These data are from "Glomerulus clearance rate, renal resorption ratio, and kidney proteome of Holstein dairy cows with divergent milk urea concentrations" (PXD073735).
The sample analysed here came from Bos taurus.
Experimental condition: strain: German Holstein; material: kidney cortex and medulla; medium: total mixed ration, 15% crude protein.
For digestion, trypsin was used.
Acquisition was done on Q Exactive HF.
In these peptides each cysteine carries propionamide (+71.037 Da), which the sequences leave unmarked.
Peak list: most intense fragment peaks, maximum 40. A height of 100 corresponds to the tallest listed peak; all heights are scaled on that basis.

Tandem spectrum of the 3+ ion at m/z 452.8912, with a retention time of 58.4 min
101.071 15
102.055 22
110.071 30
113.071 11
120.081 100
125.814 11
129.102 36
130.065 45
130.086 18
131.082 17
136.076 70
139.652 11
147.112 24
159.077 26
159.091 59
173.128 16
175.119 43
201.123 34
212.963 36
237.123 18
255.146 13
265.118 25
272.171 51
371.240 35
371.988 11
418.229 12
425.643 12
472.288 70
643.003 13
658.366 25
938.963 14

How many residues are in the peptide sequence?
11 residues long.

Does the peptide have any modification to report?
None to report.

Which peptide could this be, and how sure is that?
* GTFTYEWTVPR | 99%

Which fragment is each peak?
- immonium E, 102.055
- immonium F, 120.081
- a(2), 131.082
- immonium Y, 136.076
- b(2), 159.077
- immonium W, 159.091
- int TV-CO, 173.128
- y(1), 175.119
- int TV, 201.123
- int TY-CO, 237.123
- y(2)-NH3, 255.146
- int TY, 265.118
- y(2), 272.171
- y(3), 371.240
- y(4), 472.288
- y(5), 658.366